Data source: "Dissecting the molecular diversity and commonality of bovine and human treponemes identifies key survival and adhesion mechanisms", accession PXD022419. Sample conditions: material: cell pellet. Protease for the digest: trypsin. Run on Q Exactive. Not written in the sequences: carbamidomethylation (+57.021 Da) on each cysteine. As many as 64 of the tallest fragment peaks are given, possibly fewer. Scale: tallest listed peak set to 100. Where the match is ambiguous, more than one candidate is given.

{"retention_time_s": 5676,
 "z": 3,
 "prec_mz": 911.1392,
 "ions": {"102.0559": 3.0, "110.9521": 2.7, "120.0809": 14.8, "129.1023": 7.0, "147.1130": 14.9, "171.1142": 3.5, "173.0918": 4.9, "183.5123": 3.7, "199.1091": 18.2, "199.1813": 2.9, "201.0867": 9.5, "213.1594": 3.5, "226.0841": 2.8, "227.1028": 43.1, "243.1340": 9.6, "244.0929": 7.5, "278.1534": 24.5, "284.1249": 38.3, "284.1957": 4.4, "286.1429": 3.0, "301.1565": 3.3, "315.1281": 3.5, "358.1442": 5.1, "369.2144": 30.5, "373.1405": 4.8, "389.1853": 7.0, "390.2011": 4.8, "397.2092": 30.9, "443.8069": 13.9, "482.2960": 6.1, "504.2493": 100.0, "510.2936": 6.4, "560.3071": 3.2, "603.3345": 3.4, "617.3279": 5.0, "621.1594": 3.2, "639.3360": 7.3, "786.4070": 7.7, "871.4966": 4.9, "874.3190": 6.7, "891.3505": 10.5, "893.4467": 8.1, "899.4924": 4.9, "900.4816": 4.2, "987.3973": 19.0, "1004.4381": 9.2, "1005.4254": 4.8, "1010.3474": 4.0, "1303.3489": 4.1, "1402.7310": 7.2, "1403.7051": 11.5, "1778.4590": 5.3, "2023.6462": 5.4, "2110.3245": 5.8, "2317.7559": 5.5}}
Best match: AENEENFGIVLIPEGLIEFIPEMK [good, 90%]
Formula: C125H195N27O39S
Calculated mass: 2730.3826 Da
Error: +4.8 ppm
Share of listed intensity explained: 75%
Backbone bonds with an ion: 11 of 23
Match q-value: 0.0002
Source protein: Pyrophosphate--fructose 6-phosphate 1-phosphotransferase (pfp, A0A0B7GS32)
Residues the ladder does not order: A1-E2, E4-G8, V10-I12, P13-G15, E18-F19, P21-E22
Explained peaks: 102.06 imm(E); 120.08 imm(F); 129.10 y1-H2O; 147.11 y1; 171.11 int. GI; 173.09 a2; 199.11 int. PE-CO; 201.09 b2; 213.16 int. IV; 226.08 int. EN-H2O; 227.10 int. PE; 243.13 int. IE; 244.09 int. EN; 278.15 y2; 284.12 int. PEG; 284.20 int. GLI; 315.13 b3; 358.14 int. PEM; 389.19 y3-H2O; 390.20 int. IEF; 397.21 int. IPEG; 504.25 y4; 510.29 int. PEGLI; 560.31 y9(2+); 617.33 y5; 639.34 int. PEGLIE; 874.32 b8-NH3; 891.35 b8; 893.45 y7; 987.40 b9-NH3; 1004.44 b9; 1402.73 y12